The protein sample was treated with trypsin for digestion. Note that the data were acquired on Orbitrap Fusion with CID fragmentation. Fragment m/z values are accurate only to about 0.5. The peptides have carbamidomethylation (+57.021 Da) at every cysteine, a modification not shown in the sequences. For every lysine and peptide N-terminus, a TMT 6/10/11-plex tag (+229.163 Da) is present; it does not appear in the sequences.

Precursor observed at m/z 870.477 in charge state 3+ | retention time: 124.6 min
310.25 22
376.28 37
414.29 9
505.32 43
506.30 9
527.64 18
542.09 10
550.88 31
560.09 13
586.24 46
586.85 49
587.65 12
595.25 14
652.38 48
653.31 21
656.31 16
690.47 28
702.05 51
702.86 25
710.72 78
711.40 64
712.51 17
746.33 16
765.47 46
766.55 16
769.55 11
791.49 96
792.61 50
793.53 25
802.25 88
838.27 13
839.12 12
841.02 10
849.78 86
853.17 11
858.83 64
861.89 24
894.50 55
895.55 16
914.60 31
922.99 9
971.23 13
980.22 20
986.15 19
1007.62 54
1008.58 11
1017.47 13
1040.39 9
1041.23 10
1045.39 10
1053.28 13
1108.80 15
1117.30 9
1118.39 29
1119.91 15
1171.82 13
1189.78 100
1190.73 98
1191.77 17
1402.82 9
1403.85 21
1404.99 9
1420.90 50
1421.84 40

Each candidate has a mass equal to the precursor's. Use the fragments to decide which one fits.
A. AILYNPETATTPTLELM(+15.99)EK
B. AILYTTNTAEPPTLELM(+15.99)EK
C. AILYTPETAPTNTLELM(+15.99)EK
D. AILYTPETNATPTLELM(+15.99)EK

C, that is, AILYTPETAPTNTLELM(+15.99)EK. The b and y ion matches total 11 for A, 13 for B, 18 for C and 16 for D.

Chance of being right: 99%
Fragment matches: y1 376.28; y2 505.32; y3 652.38; y4 765.47; y5 894.50; y6 1007.62; y10 1420.90; y10 2+ 710.72; y11 2+ 746.33; y13 2+ 861.89; b2 414.29; b4 690.47; b5 791.49; b7 1017.47; b9 1189.78; b9 2+ 595.25; b13 2+ 802.25; b14 2+ 858.83; b15 2+ 922.99; b17 2+ 1053.28; b14-H2O 2+ 849.78; b18-H2O 2+ or y7 1108.80; y2 isotope 506.30; y3 isotope 653.31; y4 isotope 766.55; b5 isotope 792.61; y5 isotope 895.55; y6 isotope 1008.58; y10 isotope 1421.84